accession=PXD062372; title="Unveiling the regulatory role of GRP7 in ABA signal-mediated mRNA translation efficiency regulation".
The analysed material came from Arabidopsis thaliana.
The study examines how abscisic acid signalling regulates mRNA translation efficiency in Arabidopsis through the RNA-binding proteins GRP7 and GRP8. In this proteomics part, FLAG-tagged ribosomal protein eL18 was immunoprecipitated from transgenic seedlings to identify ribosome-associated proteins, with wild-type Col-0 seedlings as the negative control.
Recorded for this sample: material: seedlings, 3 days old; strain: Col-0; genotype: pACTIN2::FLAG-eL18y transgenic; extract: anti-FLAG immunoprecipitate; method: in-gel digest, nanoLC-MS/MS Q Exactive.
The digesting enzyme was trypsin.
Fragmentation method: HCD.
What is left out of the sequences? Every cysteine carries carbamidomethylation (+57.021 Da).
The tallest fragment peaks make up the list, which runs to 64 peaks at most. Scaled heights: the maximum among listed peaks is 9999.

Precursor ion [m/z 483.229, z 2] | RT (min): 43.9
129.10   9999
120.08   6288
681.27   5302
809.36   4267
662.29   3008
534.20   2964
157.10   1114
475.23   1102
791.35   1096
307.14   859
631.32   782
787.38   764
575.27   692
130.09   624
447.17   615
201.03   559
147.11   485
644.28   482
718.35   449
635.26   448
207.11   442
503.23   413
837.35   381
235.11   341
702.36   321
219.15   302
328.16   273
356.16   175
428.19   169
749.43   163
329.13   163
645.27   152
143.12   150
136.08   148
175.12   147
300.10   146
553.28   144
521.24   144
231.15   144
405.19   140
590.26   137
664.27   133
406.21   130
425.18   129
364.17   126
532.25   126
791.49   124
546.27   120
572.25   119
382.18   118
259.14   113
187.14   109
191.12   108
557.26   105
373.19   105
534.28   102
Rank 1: RSRDM[+15.9949]ER
Match probability: 0.25
Alternative assignments: GVQ[+0.9840]STTSER (0.05)
Another sequence also explains some of the peaks.
Identified fragments (first sequence):
- 175.12: y1+
- 809.36: y6+
- 405.19: y6++
- 791.35: b6+
- 645.27: b5-NH3+